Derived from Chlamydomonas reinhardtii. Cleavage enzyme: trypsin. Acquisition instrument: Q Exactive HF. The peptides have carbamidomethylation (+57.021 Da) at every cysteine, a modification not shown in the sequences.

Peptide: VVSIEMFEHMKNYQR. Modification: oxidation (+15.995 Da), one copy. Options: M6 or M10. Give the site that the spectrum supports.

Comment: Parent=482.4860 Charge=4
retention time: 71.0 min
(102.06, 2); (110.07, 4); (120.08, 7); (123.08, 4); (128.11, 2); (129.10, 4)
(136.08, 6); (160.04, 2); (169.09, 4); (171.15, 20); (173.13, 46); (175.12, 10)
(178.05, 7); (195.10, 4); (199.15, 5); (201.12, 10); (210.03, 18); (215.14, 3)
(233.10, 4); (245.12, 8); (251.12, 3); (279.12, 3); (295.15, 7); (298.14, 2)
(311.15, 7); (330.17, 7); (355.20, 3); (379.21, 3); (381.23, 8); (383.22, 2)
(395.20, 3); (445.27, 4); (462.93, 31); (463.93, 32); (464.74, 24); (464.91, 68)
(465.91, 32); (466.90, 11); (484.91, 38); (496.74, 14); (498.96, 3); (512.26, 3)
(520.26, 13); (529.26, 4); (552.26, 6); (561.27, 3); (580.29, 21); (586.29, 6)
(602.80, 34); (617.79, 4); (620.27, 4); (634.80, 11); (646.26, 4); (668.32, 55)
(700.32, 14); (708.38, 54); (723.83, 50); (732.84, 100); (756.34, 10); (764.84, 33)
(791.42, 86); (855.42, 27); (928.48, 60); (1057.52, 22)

The position is M10, as in VVSIEMFEHM(ox)KNYQR. Take y7++ at 496.74, y9++ at 634.80 and y6 at 855.42: this evidence fits M10 and not M6.

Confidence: confident, 99%
Peak annotations:
ion	m/z
imm E	102.06
imm H	110.07
imm F	120.08
imm Y	136.08
a2	171.15
y1	175.12
b2	199.15
int. SIE	330.17
y7-CH4SO++	464.74
y7++	496.74
y8-CH4SO++	529.26
y8-H2O++	552.26
y8++	561.27
y4	580.29
y9-CH4SO++	602.80
y9++	634.80
y10-CH4SO++	668.32
y10++	700.32
y5	708.38
y11-CH4SO++	732.84
y11++	764.84
y6-CH4SO	791.42
y6	855.42
y7-CH4SO	928.48
y8-CH4SO	1057.52